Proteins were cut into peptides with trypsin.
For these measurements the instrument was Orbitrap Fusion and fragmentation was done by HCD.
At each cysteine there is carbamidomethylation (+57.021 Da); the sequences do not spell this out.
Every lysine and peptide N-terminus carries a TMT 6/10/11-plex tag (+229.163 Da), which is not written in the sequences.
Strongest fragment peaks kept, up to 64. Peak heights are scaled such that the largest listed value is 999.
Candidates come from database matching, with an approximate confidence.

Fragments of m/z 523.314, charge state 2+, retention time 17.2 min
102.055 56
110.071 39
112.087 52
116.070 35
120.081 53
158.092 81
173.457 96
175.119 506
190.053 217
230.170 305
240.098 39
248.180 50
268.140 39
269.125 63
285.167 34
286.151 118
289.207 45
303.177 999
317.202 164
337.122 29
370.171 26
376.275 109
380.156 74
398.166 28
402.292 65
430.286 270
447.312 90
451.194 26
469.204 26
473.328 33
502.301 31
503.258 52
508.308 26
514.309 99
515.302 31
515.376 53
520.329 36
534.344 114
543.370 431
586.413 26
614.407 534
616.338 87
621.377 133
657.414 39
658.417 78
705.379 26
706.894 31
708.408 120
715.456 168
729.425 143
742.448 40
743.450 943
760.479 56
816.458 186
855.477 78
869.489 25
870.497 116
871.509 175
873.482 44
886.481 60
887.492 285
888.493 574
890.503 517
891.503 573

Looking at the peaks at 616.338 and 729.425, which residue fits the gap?
gap=113.087; residue=leucine or isoleucine (L/I); residue mass=113.084

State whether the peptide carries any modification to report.
Negative.

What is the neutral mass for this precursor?
It comes to 1044.613 Da, via (m/z − 1.00728) × 2.

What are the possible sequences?
SLLAEQR 0.99

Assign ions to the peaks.
175.119 is y1, 303.177 is y2, 503.258 is y4, 616.338 is y5, 729.425 is y6, 317.202 is b1, 430.286 is b2, 543.370 is b3, 614.407 is b4, 743.450 is b5, 871.509 is b6, 158.092 is y1-NH3, 285.167 is y2-H2O, 286.151 is y2-NH3, 289.207 is a1, 402.292 is a2, 515.376 is a3, 586.413 is a4, 715.456 is a5, 514.309 is parent-H2O++, 102.055 is Imm-E, 112.087 is Imm-R-NH3, 230.170 is tag ion

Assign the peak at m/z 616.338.
The identity of the m/z 616.338 peak is y5: the last 5 residues (LAEQR), charge 1+.

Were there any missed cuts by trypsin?
Zero missed sites.

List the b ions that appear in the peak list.
b1, b2, b3, b4, b5 and b6.